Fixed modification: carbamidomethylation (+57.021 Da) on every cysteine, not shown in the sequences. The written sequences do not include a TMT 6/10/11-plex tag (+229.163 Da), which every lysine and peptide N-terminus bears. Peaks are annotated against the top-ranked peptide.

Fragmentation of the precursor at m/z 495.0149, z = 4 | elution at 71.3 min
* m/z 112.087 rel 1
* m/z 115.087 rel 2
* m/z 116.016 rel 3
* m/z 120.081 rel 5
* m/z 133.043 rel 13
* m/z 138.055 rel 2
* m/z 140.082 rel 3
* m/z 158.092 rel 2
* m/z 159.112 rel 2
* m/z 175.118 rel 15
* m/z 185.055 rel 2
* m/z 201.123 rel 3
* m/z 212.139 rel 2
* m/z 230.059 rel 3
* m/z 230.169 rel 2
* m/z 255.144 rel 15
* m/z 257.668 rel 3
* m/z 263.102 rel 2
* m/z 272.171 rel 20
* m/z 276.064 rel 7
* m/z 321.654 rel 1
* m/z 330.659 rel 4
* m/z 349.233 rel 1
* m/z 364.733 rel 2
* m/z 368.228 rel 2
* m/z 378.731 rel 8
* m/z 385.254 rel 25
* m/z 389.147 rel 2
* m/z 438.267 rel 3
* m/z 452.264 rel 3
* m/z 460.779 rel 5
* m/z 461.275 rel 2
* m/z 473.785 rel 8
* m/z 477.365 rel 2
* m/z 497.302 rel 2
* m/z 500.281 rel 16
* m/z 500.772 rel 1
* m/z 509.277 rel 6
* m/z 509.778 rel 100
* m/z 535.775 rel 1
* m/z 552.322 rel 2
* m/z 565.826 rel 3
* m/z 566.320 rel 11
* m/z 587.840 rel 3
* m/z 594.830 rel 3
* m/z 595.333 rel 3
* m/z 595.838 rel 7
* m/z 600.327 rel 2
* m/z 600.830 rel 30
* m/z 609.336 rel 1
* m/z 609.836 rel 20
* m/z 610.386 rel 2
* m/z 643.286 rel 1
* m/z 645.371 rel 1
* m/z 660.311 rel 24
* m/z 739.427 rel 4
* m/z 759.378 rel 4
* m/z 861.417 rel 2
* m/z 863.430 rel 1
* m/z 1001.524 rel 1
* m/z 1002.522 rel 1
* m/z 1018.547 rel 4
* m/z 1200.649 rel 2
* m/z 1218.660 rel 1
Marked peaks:
y1 +R: 175.118
y2 +P: 272.171
y3 +L: 385.254
y4 +D: 500.281
y5 +C: 660.311
y5^2: 330.659
y6 +V: 759.378
b2^2 +QR: 257.668
b4^2 +LE: 378.731
b5^2 +F: 452.264
b6 +D: 1018.547
b6^2: 509.778
b7^2 +I: 566.320
b8 +S: 1218.660
b8^2: 609.836
y1-17: 158.092
y2-17: 255.144
y3-17: 368.228
y5-17: 643.286
y5-18^2: 321.654
b2-17: 497.302
b3-17: 610.386
b4-17: 739.427
b6-17: 1001.524
b6-18^2: 500.772
b8-18: 1200.649
b8-18^2: 600.830
internal-IS: 201.123
internal-FD: 263.102
internal-CD: 276.064
internal-CDL: 389.147
imm. R-17: 112.087
imm. F: 120.081
imm. C(cam): 133.043
cleaved tag: 230.169
b6-17+i: 1002.522
Best candidate: QRLEFDISVCDLPR
How sure: 0.99
Alternative assignments: none close
Mods: only the fixed ones; Elemental formula: C83[13C]4H142N23[15N]O26S; Calculated mass: 1976.0352 Da; Bond coverage: 11 of 13; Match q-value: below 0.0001; Observed mass: 1976.030 Da

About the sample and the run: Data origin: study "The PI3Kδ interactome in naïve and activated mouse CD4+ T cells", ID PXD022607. The sample analysed here came from Mus musculus. The sample: material: CD4+ T cell blasts; extract: streptavidin affinity purification; mixed: p110δ-AviTag vs control pull-down, unstimulated vs TCR-stimulated. Digestion was done with trypsin. Fragmentation: HCD; instrument: Q Exactive Plus.